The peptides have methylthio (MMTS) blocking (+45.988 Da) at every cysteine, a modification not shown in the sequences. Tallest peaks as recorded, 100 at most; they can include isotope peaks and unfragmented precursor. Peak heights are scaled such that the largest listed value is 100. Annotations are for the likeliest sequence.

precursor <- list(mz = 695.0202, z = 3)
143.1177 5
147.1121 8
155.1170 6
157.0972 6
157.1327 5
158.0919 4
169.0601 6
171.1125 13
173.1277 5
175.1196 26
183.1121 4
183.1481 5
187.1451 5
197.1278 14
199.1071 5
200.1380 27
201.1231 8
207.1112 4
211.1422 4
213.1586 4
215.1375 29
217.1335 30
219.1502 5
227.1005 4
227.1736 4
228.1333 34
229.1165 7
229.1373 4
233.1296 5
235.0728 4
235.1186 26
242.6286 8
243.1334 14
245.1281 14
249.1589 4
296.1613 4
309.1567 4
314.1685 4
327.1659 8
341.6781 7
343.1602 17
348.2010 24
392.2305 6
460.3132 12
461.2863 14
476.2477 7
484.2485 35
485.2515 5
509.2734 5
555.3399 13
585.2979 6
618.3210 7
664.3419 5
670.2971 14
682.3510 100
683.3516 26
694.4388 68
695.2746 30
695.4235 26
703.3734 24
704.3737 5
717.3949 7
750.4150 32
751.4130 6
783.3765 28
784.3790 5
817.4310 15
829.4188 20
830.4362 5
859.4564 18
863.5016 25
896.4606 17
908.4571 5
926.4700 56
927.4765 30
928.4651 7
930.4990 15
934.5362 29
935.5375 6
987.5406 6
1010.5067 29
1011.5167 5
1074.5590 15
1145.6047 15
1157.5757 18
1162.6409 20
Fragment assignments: 682.35: y6, 926.47: y8, 484.25: y4, 927.48: y8 M+1, 1010.51: b9, 783.38: b7, 683.35: y6 M+1, 175.12: y1, 829.42: y7, 1157.58: b10, 896.46: b8, 670.30: b6, 242.63: y4^2, 341.68: y6^2, 585.30: y5, 1011.52: b9 M+1, 908.46: y8-H2O, 784.38: b7 M+1, 664.34: y6-H2O, 485.25: y4 M+1, 296.16: internal PTP, 235.07: b2, 158.09: y1-NH3
Suggested sequence: SM[+15.9949]AIHNIINFPFPTPPDR
Match confidence: 0.99
Modifications: oxidation on M2; Elemental formula: C95H143N25O26S; Calculated mass: 2082.0357 Da; Precursor error: +1.5 ppm; Backbone bonds with an ion: 11 of 17; Protein match: Probable ATP-dependent RNA helicase DHR1 (ECM16, Q04217)

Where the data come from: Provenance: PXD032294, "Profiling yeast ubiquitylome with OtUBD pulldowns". Sample source (organism): Saccharomyces cerevisiae. Conditions of this sample: material: whole cell lysate, affinity pulldown eluate; medium: YPD; time: mid-exponential phase. Digest: trypsin. The experiment used Q Exactive as its mass spectrometer.